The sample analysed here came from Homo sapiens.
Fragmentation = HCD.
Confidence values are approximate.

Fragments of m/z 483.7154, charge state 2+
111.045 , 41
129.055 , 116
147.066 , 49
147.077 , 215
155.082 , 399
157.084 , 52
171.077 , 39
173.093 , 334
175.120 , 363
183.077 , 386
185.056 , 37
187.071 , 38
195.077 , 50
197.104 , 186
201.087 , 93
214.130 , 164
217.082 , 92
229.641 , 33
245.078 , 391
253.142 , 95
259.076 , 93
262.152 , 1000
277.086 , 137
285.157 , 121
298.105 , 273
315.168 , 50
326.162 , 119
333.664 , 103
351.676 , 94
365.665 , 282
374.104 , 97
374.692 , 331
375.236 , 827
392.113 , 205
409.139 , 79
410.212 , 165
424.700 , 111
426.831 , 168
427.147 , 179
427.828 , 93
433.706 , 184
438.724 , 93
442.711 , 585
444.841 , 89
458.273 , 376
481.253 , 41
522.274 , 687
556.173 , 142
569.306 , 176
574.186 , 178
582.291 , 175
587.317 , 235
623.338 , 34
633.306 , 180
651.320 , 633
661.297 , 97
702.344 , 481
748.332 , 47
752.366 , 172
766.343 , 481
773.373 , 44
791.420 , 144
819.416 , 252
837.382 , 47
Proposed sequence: EADEM(ox)LSR [99%]
Modified residues: oxidation on M5 | Molecular formula: C37H63N11O17S | Theoretical neutral mass: 965.4124 Da | Intensity explained: 60% | Bond coverage: 7 of 7
Ions assigned: a2 at 173.093; y1 at 175.120; b2-H2O at 183.077; internal AD at 187.071; b2 at 201.087; internal DE-CO at 217.082; internal DE at 245.078; internal EM(ox)-H2O at 259.076; y2 at 262.152; internal EM(ox) at 277.086; b3-H2O at 298.105; y5++ at 326.162; internal DEM(ox)-H2O at 374.104; y3 at 375.236; internal DEM(ox) at 392.113; b4-H2O at 427.147; y4-CH4SO at 458.273; y4 at 522.274; b5-H2O at 574.186; y5-CH4SO at 587.317; y5-H2O at 633.306; y5 at 651.320; y6-CH4SO at 702.344; y6-H2O at 748.332; y6 at 766.343; y7 at 837.382